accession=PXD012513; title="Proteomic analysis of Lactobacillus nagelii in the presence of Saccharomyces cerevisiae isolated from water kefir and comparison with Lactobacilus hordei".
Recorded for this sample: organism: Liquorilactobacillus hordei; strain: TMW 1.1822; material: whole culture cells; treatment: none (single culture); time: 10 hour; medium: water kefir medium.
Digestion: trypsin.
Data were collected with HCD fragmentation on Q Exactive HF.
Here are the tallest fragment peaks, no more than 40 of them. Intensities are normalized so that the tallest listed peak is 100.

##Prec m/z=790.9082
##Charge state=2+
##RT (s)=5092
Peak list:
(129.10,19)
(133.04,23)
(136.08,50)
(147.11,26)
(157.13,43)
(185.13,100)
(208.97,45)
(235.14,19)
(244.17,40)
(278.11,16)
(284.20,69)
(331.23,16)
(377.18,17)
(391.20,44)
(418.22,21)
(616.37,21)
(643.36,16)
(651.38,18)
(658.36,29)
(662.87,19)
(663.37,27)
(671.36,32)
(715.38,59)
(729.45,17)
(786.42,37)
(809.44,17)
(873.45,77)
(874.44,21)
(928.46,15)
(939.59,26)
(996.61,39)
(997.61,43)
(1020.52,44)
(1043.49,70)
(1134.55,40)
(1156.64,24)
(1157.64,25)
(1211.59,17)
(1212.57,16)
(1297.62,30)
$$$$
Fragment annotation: [(129.10, "y1-H2O"), (136.08, "Y immonium"), (147.11, "y1"), (157.13, "a2"), (185.13, "b2"), (244.17, "y2"), (278.11, "internal YN"), (284.20, "b3"), (377.18, "internal VYN"), (391.20, "y3"), (651.38, "y7-CH4SO"), (658.36, "y6"), (715.38, "y7"), (786.42, "y8"), (873.45, "y9"), (1020.52, "b10"), (1134.55, "y11"), (1297.62, "y12")]
Sequences that fit:
  AIVYNFSAGPAVM[Oxidation]PK (0.99)
Modified residues: oxidation on M13; Error: -3.2 ppm; Explained intensity: 57%; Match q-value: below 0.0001; Protein: Phosphoserine aminotransferase (serC, A0A3Q8CZB0); Protein positions: 2-16; Taxon: Liquorilactobacillus hordei; Neutral mass: 1579.802 Da; Stretches of unproven order: A1-I2, N5-F6, A11-V12